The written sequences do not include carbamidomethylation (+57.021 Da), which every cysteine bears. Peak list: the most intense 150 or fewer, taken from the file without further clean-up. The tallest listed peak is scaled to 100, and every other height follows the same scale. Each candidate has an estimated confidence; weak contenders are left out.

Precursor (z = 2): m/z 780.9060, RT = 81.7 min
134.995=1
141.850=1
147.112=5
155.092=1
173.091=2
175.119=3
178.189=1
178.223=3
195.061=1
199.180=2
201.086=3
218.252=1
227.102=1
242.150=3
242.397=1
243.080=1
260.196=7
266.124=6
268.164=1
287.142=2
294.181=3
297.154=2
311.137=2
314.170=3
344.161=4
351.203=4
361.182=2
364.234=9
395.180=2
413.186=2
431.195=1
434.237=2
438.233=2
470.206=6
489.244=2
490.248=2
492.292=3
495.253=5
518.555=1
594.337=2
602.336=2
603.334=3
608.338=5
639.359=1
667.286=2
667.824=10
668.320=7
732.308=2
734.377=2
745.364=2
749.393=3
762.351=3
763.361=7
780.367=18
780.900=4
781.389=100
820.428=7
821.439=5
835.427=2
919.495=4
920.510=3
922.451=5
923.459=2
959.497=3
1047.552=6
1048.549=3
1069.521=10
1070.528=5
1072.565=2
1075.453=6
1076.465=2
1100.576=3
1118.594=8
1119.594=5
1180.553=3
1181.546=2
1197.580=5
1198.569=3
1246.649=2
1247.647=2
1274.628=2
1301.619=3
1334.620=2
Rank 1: LIHQFSTMIDDIK
Est. probability: 99%
Modified residues: none
Monoisotopic mass: 1559.8018 Da
Precursor mass error: -2.8 ppm
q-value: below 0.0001
Protein match: Bridge-like lipid transfer protein family member 1 (BLTP1, Q2LD37)
Position in protein: 2574-2586
Measured neutral mass: 1559.797 Da
Order not shown by the fragments: none
Fragment assignments:
m/z 147.112: y1
m/z 260.196: y2
m/z 490.248: y4
m/z 603.334: y5
m/z 734.377: y6
m/z 835.427: y7
m/z 922.451: y8
m/z 1069.521: y9
m/z 1197.580: y10
m/z 667.824: y11^2
m/z 364.234: b3
m/z 492.292: b4
m/z 639.359: b5
m/z 1301.619: b11
m/z 1180.553: y10-17
m/z 199.180: a2
m/z 668.320: y11^2 M+1
m/z 923.459: y8 M+1
m/z 1070.528: y9 M+1
m/z 1181.546: y10-17 M+1

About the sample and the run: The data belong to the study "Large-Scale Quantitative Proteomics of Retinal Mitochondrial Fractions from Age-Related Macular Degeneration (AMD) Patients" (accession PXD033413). The material is from Homo sapiens. Experimental condition: material: retinal pigment epithelium, organelle-enriched fraction; clinical group: no AMD (Minnesota Grading System stage 1). Proteins were digested with trypsin. Spectra from Orbitrap Fusion Lumos.